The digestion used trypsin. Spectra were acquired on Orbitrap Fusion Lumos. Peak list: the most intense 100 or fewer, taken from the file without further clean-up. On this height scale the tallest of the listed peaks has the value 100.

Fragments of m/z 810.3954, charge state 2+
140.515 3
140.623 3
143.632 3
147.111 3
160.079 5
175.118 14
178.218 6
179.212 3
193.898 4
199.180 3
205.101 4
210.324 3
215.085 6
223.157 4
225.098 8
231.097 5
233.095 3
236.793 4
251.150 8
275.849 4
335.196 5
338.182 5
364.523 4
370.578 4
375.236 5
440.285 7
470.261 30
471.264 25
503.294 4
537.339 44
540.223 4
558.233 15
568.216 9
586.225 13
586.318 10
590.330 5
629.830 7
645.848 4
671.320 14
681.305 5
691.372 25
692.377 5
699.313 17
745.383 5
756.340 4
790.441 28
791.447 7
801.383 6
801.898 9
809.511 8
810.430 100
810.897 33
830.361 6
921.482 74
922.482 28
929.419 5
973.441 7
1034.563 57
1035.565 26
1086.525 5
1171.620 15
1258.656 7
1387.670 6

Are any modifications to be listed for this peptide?
None to report.

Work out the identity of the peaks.
175.118  y1
375.236  y3
503.294  y4
590.330  y5
691.372  y6
790.441  y7
921.482  y8
1034.563  y9
1171.620  y10
586.318  y10^2
1258.656  y11
629.830  y11^2
233.095  b2
586.225  b5
699.313  b6
830.361  b7
929.419  b8
215.085  b2-H2O
568.216  b5-H2O
681.305  b6-H2O
205.101  a2
558.233  a5
671.320  a6
801.383  precursor-H2O^2
223.157  int. HL-CO
225.098  int. SH
231.097  int. TE
251.150  int. HL
338.182  int. SHL
692.377  y6 iso1
791.447  y7 iso1
922.482  y8 iso1
1035.565  y9 iso1

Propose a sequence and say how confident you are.
MTESHLMVTSQSLR - confident

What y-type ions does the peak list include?
y1, y3, y4, y5, y6, y7, y8, y9, y10 and y11.

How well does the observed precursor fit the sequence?
Taking 810.3976 as the calculated m/z, the error equals -2.8 ppm.

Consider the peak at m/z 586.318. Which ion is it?
Assignment for m/z 586.318: y10^2, i.e. the last 10 residues (HLMVTSQSLR), charge 2+.

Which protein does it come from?
DCC-interacting protein 13-beta (APPL2, Q8NEU8), residues 532 to 545.